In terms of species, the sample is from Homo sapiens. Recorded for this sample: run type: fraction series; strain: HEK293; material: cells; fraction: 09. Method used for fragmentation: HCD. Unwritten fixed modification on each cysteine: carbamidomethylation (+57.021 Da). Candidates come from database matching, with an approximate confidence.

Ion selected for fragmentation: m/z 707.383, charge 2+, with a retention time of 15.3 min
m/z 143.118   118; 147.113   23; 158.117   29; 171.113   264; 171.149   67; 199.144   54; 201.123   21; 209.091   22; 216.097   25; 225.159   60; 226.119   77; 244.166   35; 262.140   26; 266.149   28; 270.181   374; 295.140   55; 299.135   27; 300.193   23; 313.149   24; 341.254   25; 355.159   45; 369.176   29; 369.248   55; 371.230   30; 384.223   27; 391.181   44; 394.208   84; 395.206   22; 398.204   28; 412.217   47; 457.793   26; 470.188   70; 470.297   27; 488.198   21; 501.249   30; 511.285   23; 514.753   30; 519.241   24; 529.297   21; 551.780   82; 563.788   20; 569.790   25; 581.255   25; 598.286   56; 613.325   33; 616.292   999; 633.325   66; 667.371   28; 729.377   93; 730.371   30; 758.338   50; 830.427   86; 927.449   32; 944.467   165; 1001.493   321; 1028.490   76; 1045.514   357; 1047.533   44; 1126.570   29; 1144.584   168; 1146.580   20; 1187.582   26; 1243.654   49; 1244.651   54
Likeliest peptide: AVVVTNTIPQEDK
Assignment confidence: 99%
Matched intensity: 73%
Fragment ions:
m/z 143.118   118 a2; 147.113   23 y1; 158.117   29 ?; 171.113   264 b2; 171.149   67 int. VV-CO; 199.144   54 int. VV; 201.123   21 int. VT; 209.091   22 ?; 216.097   25 int. TN; 225.159   60 ?; 226.119   77 int. PQ; 244.166   35 ?; 262.140   26 y2; 266.149   28 ?; 270.181   374 b3; 295.140   55 ?; 299.135   27 ?; 300.193   23 int. VVT; 313.149   24 ?; 341.254   25 a4; 355.159   45 int. PQE; 369.176   29 ?; 369.248   55 b4; 371.230   30 ?; 384.223   27 ?; 391.181   44 y3; 394.208   84 ?; 395.206   22 ?; 398.204   28 ?; 412.217   47 ?; 457.793   26 ?; 470.188   70 int. PQED; 470.297   27 b5; 488.198   21 ?; 501.249   30 ?; 511.285   23 ?; 514.753   30 y9-NH3^2; 519.241   24 y4; 529.297   21 ?; 551.780   82 ?; 563.788   20 y10-H2O^2; 569.790   25 ?; 581.255   25 ?; 598.286   56 y5-H2O; 613.325   33 y11-H2O^2; 616.292   999 y5; 633.325   66 ?; 667.371   28 b7-H2O; 729.377   93 y6; 730.371   30 ?; 758.338   50 ?; 830.427   86 y7; 927.449   32 y8-NH3; 944.467   165 y8; 1001.493   321 ?; 1028.490   76 y9-NH3; 1045.514   357 y9; 1047.533   44 ?; 1126.570   29 y10-H2O; 1144.584   168 y10; 1146.580   20 ?; 1187.582   26 ?; 1243.654   49 y11; 1244.651   54 y11+i